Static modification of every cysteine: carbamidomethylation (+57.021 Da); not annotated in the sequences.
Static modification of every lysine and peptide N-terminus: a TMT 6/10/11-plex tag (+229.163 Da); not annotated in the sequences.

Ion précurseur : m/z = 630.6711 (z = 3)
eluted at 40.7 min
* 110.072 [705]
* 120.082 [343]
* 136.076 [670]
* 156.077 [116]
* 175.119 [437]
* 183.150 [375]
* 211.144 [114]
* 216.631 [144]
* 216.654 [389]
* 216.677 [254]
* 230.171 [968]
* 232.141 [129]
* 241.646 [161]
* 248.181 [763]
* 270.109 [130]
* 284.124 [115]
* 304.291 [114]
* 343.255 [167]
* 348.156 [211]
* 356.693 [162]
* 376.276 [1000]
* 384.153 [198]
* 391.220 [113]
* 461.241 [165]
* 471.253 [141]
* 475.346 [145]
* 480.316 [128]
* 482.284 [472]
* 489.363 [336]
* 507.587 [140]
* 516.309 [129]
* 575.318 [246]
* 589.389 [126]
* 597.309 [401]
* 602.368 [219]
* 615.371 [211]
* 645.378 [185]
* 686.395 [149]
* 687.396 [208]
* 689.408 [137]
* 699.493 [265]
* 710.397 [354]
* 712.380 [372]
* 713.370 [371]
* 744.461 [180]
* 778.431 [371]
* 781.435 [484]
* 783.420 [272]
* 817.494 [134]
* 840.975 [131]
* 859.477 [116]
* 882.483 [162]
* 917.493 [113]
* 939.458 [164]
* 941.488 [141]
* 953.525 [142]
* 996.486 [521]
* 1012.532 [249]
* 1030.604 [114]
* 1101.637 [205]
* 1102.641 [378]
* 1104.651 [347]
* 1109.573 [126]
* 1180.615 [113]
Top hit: Q[-17.0265]DLGSPEGIALDHLGR
Probability: 0.60
Fragment annotation:
y1 175.12
y2 232.14
y4 482.28
y4^2 241.65
y5 597.31
y6 710.40
y7 781.44
y7^2 391.22
b5 713.37
b7 939.46
b8 996.49
b9 1109.57
b10 1180.62
internal PEG 284.12
imm(H) 110.07
whole tag 230.17

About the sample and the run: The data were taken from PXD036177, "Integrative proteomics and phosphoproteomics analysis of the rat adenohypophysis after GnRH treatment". The sample was prepared from Rattus norvegicus. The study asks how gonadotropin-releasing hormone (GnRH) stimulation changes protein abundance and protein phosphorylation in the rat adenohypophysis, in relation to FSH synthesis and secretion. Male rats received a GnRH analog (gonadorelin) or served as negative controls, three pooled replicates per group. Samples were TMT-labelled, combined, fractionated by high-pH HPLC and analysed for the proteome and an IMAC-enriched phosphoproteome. Sample conditions: material: adenohypophysis; multiplexed conditions: negative control and GnRH (gonadorelin) treated. Proteins were proteolysed with trypsin. Mass spectrometer Q Exactive HF, fragmentation HCD.